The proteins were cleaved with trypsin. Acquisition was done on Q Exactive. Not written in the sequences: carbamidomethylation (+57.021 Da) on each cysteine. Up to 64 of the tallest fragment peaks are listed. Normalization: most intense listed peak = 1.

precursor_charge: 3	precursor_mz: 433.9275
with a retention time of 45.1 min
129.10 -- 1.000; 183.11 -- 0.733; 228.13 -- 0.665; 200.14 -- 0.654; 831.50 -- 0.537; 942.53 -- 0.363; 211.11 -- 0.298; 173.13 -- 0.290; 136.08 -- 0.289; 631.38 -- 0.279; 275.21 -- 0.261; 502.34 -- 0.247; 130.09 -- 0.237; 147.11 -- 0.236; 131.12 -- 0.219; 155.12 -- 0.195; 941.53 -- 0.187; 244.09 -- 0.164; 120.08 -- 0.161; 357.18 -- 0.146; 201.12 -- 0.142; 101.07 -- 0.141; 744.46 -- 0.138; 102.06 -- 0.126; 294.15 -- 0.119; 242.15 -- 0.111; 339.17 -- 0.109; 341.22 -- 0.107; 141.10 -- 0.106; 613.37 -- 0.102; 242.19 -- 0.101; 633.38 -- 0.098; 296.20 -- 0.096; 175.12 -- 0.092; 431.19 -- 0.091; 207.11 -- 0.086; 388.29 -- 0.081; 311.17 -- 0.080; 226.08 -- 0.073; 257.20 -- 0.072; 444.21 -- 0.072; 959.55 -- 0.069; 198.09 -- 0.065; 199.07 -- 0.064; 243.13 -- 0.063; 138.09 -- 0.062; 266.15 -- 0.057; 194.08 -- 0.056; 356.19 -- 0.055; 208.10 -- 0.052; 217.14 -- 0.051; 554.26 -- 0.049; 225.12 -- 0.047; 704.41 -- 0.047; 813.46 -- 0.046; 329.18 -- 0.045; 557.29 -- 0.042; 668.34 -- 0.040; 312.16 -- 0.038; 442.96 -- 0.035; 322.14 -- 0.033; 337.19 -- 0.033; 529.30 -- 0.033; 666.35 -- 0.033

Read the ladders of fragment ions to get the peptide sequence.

At charge 3+, a precursor m/z of 433.9275 gives a neutral mass of 1298.761 Da.

Reading from the C-terminal end, the y series starts at water plus a proton (19.018):
y1 147.11: +128.09 = K
y2 275.21: +128.10 = K
y3 388.29: +113.08 = L/I
y4 502.34: +114.05 = N
y5 631.38: +129.04 = E
y6 744.46: +113.08 = L/I
y7 831.50: +87.04 = S
y8 959.55: +128.05 = Q
Step from the last y ion to MH+: 340.22 = unidentified residues

For the b series, read from the N-terminus and start from a proton (1.007):
b2 228.13: +227.12 = a gap that could be A + R, or L/I + N, or Q + V
b3 341.22: +113.09 = L/I

These singly charged ions give only part of the sequence: {227.12}LQSLENLKK. L = Leu or Ile.

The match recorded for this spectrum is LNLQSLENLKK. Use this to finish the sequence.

- LN: calculated 227.127, observed 227.12
The whole peptide comes to 1298.756 Da, against 1298.761 measured.

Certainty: almost certain
Peak annotations:
129.10 → y(1)-H2O
183.11 → int SL-H2O
228.13 → b(2)
200.14 → a(2)
831.50 → y(7)
942.53 → y(8)-NH3
211.11 → b(2)-NH3
173.13 → int SL-CO
631.38 → y(5)
275.21 → y(2)
502.34 → y(4)
130.09 → y(1)-NH3
147.11 → y(1)
244.09 → int EN
357.18 → int LEN
201.12 → int SL
101.07 → imm. Q
744.46 → y(6)
102.06 → imm. E
242.15 → int LQ
339.17 → int LEN-H2O
341.22 → b(3)
613.37 → y(5)-H2O
242.19 → int LK
388.29 → y(3)
311.17 → int LQS-H2O
226.08 → int EN-H2O
257.20 → y(2)-H2O
444.21 → int SLEN
959.55 → y(8)
243.13 → int LE
356.19 → int NLQ
225.12 → int LE-H2O
329.18 → int LQS